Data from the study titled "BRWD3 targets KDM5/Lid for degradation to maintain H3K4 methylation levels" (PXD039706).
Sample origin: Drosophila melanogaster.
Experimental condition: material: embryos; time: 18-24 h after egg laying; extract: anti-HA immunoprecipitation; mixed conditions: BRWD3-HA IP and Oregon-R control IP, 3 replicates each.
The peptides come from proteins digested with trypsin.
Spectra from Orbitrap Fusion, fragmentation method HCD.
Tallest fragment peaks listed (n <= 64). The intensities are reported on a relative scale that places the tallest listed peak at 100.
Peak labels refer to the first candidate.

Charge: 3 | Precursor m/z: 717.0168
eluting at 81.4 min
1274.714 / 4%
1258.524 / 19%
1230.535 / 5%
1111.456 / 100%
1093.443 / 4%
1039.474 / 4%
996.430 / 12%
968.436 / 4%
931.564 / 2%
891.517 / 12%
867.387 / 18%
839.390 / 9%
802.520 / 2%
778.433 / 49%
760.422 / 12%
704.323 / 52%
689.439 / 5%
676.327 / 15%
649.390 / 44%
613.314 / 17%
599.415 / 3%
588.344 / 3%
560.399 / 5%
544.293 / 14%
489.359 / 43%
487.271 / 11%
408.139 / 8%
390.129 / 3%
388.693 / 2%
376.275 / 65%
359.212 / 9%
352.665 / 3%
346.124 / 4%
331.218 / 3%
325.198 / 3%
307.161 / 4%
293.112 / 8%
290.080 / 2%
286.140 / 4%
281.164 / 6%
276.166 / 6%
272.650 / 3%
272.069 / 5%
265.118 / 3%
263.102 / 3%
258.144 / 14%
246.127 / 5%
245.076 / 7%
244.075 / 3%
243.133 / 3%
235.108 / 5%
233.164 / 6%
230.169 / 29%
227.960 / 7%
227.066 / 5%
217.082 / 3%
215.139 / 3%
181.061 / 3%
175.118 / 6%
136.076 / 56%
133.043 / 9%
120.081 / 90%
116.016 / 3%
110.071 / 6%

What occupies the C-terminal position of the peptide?
K, lysine.

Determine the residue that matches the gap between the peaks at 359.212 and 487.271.
Gap 128.059: glutamine (Q), residue mass 128.059.

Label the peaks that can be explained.
y1 376.275, y2 489.359, y3 649.390, y3++ 325.198, y4 778.433, y5 891.517, b1 359.212, b2 487.271, b3 544.293, b4 704.323, b5 867.387, b6 996.430, b7 1111.456, b8 1258.524, y4-H2O 760.422, b7-H2O 1093.443, a1 331.218, a4 676.327, a5 839.390, a6 968.436, a8 1230.535, internal IE-CO 215.139, internal ED-CO 217.082, internal ED-H2O 227.066, internal DF-CO 235.108, internal IE 243.133, internal ED 245.076, internal DF 263.102, internal YE-CO 265.118, internal EC[Carbamidomethyl]-H2O 272.069, internal EC[Carbamidomethyl] 290.080, internal YE 293.112, internal YED-H2O 390.129, internal YED 408.139, imm. F 120.081, imm. C(cam) 133.043, imm. Y 136.076, cleaved tag 230.169

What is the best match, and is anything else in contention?
[TMT6plex]-EQGC[Carbamidomethyl]YEDFIEC[Carbamidomethyl]LK[TMT6plex]
ID confidence: 0.99

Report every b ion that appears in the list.
b1, b2, b3, b4, b5, b6, b7 and b8.